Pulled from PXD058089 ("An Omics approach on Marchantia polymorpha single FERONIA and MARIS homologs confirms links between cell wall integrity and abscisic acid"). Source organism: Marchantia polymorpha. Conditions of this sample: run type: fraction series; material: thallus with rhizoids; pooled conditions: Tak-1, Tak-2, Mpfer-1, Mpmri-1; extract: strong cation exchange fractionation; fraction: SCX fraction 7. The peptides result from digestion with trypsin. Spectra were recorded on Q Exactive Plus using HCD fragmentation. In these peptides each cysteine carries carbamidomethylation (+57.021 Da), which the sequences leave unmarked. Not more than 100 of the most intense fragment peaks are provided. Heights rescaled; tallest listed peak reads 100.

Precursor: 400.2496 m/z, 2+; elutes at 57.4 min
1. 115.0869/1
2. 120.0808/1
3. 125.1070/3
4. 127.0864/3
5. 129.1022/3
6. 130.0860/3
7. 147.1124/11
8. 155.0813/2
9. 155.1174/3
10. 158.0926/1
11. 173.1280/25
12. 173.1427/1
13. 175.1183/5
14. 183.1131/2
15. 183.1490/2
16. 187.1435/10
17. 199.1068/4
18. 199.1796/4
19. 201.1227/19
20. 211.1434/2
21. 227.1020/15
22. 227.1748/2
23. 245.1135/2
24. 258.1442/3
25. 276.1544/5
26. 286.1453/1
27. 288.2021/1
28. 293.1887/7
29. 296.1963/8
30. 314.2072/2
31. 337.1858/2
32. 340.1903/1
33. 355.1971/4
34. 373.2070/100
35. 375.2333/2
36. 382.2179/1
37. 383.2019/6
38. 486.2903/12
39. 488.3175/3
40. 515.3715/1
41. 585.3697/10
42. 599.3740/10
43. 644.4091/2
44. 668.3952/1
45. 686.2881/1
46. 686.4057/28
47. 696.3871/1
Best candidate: LSLLPEK (confidence 65%); LSLIPEK (confidence 35%)
Leucine and isoleucine cannot be told apart here.
Neutral mass: 798.485 Da
Assigned peaks (top candidate): 129.1022 y1-H2O, 130.0860 y1-NH3, 147.1124 y1, 173.1280 a2, 183.1131 b2-H2O, 183.1490 internal-LP-CO, 199.1068 internal-PE-CO, 199.1796 internal-LL-CO, 201.1227 b2, 211.1434 internal-LP, 227.1020 internal-PE, 227.1748 internal-LL, 258.1442 y2-H2O, 276.1544 y2, 296.1963 b3-H2O, 314.2072 b3, 355.1971 y3-H2O, 373.2070 y3, 486.2903 y4, 599.3740 y5, 668.3952 y6-H2O, 686.4057 y6